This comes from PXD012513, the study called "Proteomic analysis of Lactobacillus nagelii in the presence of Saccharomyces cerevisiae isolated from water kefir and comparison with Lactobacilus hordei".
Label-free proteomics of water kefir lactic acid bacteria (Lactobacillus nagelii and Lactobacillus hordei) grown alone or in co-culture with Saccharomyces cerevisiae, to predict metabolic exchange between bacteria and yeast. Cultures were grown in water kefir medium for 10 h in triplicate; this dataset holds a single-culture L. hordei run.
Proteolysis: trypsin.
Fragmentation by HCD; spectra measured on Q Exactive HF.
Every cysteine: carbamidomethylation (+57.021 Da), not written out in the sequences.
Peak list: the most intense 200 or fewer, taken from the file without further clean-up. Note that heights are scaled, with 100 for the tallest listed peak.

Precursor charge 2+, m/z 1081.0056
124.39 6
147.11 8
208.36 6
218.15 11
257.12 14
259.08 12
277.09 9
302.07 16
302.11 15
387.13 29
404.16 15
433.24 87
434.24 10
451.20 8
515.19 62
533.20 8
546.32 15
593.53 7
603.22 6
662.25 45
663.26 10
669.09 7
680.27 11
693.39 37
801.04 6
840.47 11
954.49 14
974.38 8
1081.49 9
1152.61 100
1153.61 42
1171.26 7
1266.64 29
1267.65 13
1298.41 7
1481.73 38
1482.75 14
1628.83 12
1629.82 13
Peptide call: EM[+15.9949]QQFSQNPTNFFISQAK
P(correct): 99%
Not ruled out: none in contention
Formula: C95H141N25O31S
Calculated mass: 2159.9946 Da
Precursor mass error: +0.9 ppm
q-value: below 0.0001
Source protein: ABC transporter ATP-binding protein (BSQ49_00855, A0A3S6QRM8)
Residues: 324-341
Annotated peaks:
mz,ion
1152.61,y10
433.24,y4
515.19,b4-H2O
662.25,b5-H2O
1153.61,y10 isotope
1481.73,y13
693.39,y6
387.13,b3-H2O
1266.64,y11
404.16,internal M[+15.9949]QQ
546.32,y5
954.49,y8
257.12,internal QQ
1267.65,y11 isotope
1628.83,y14
259.08,b2-H2O
680.27,b5
840.47,y7
218.15,y2
434.24,y4 isotope
663.26,b5-H2O isotope
277.09,b2
147.11,y1
533.20,b4